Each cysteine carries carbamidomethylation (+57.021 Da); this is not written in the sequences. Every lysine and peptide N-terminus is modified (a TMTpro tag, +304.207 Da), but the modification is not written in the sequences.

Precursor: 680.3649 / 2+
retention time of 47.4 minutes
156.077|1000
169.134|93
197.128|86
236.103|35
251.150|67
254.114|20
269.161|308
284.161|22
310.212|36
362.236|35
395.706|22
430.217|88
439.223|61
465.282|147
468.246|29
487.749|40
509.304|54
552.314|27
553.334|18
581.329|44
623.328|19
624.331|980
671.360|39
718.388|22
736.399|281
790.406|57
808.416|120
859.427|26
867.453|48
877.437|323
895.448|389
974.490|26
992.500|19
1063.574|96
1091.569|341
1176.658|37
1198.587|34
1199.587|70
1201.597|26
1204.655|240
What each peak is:
156.077 → y1
269.161 → y2
465.282 → y4
552.314 → y5
736.399 → y7
362.236 → b1
509.304 → b2
624.331 → b3
808.416 → b5
895.448 → b6
992.500 → b7
1091.569 → b8
1204.655 → b9
251.150 → y2-H2O
718.388 → y7-H2O
790.406 → b5-H2O
877.437 → b6-H2O
974.490 → b7-H2O
867.453 → a6
1063.574 → a8
1176.658 → a9
671.360 → p-H2O++
169.134 → int PV-CO
197.128 → int PV
284.161 → int SPV
310.212 → int PVL
468.246 → int PSSPV
581.329 → int PSSPVL
ID: GFDPSSPVLH [99%]
Modified residues: only the fixed ones; Chemical formula: C56[13C]7H95N13[15N]2O18; Calculated monoisotopic mass: 1358.7155 Da; Bonds covered: 8 of 9; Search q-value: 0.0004; Source protein: Syntaxin-binding protein 1 (Stxbp1, O08599); Organism: Mus musculus; Observed mass: 1358.715 Da; Stretches of unproven order: P4-S5

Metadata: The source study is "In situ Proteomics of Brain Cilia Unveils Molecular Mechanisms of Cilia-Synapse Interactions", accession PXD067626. Source organism: Mus musculus. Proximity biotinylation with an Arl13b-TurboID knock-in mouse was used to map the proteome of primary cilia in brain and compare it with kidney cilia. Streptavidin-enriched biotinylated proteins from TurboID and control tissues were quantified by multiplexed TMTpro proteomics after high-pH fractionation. Sample details: extract: streptavidin-enriched biotinylated proteins; fraction: fraction 8. Enzyme: trypsin. Dissociation method: HCD.